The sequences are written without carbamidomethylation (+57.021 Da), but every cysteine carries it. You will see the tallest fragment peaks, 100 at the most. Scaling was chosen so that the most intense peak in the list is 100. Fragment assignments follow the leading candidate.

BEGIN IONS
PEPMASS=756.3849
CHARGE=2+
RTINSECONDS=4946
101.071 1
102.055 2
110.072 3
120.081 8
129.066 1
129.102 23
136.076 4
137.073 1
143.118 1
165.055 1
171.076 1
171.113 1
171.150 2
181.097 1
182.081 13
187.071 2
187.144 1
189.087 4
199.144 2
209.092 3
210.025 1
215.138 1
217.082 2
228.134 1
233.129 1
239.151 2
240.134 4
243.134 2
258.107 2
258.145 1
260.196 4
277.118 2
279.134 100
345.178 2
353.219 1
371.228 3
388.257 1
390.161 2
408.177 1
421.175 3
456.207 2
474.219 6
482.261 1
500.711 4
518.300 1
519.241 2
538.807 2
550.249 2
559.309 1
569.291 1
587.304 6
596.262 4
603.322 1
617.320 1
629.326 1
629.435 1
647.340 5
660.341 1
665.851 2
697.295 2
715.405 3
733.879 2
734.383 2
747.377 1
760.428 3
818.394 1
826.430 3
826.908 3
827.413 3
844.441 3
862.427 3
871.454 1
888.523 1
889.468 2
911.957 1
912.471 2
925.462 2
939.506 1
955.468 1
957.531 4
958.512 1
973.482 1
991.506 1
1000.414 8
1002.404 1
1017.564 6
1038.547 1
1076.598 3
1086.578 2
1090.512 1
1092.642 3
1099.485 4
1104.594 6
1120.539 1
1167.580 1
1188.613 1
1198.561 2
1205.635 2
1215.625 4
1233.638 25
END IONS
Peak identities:
102.055,imm. E
120.081,imm. F
136.076,imm. Y
182.081,y1
189.087,a2
215.138,int EL-CO
217.082,b2
240.134,int EK-H2O
243.134,int EL
258.145,int EK
277.118,int FE
279.134,y2
345.178,b3
353.219,int KEL-H2O
371.228,int KEL
390.161,y3-H2O
408.177,y3
456.207,b4-H2O
474.219,b4
518.300,int KELF
559.309,a5
569.291,b5-H2O
587.304,b5
617.320,b10++
665.851,b11++
715.405,b6
747.377,prec-H2O++
826.430,b7-H2O
827.413,b7-NH3
844.441,b7
925.462,y7
939.506,b8-H2O
957.531,b8
1038.547,y8
1076.598,a9
1086.578,b9-H2O
1104.594,b9
1205.635,a10
1215.625,b10-H2O
1233.638,b10
Rank 1: SEKELKELFEPY (99%)
Theoretical neutral mass: 1510.7555 Da
Matched intensity: 63%
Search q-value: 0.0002
Measured neutral mass: 1510.755 Da

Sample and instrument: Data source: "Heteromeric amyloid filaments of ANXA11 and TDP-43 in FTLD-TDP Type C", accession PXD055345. Organism of origin: Homo sapiens. Sample details: material: prefrontal cortex, sarkosyl-insoluble filament extract; clinical group: FTLD-TDP type C; extract: sarkosyl-insoluble, chymotrypsin digest; fraction: 3. The peptides come from proteins digested with chymotrypsin. Acquisition: HCD on Q Exactive Plus.